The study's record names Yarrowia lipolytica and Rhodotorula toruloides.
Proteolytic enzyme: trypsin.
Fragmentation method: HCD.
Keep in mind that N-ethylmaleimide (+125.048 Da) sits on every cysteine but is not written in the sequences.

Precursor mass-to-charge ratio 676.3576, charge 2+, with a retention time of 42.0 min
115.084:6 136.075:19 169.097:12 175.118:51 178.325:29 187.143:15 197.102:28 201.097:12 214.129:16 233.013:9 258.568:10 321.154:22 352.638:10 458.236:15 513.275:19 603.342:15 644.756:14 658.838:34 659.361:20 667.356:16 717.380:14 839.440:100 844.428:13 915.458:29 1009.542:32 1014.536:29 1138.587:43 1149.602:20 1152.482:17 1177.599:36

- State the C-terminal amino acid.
  That is arginine (R).

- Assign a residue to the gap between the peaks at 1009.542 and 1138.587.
  Between the peaks lies a gap of 129.045, matching glutamate (E), for which the residue mass is 129.043.

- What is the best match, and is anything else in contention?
  * GREGLPAYAVYR 0.99

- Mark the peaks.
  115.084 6 ?
136.075 19 imm. Y
169.097 12 int PA
175.118 51 y1
178.325 29 ?
187.143 15 ?
197.102 28 b2-17
201.097 12 ?
214.129 16 b2
233.013 9 ?
258.568 10 ?
321.154 22 y2-17
352.638 10 ?
458.236 15 b9^2+
513.275 19 b5
603.342 15 ?
644.756 14 ?
658.838 34 ?
659.361 20 ?
667.356 16 p-18^2+
717.380 14 ?
839.440 100 y7
844.428 13 b8
915.458 29 b9
1009.542 32 y9
1014.536 29 b10
1138.587 43 y10
1149.602 20 a11
1152.482 17 ?
1177.599 36 b11